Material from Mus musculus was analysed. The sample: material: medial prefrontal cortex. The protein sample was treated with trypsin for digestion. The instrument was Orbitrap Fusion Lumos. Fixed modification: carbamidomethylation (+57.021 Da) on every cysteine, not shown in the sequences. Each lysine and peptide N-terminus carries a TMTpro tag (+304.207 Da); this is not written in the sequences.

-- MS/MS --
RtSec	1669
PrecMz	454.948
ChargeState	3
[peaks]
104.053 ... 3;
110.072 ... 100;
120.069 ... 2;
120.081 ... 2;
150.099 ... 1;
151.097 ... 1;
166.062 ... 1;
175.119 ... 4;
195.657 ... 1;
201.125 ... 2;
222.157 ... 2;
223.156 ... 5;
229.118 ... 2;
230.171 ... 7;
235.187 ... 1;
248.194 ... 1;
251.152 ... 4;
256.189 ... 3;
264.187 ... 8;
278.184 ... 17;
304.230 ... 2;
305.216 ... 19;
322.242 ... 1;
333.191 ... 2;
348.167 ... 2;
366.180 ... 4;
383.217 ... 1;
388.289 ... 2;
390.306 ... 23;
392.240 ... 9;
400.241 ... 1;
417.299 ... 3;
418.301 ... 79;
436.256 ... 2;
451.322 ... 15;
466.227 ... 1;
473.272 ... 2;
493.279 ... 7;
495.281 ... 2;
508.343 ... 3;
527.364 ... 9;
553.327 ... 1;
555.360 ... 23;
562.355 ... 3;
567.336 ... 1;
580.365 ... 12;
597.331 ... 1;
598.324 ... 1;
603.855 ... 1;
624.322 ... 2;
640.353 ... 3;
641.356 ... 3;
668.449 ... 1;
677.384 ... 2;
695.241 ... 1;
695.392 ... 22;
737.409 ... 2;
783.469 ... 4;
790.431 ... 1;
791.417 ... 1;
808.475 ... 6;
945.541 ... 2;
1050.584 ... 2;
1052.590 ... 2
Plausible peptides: {"LPNGPEK": "70%"}
Fragment matches:
whole tag	305.216
internal-PNGP	366.180
a1	390.306
b1	418.301
y1	451.322
y6(2+)	473.272
y2-H2O	562.355
y2	580.365
b5	783.469
y6	945.541
Probably mixed in: MGMPSGLAHR [z=3] - y1 175.119, y3 383.217, b2 493.279, y5 553.327, b3 624.322, y6 640.353, y7 737.409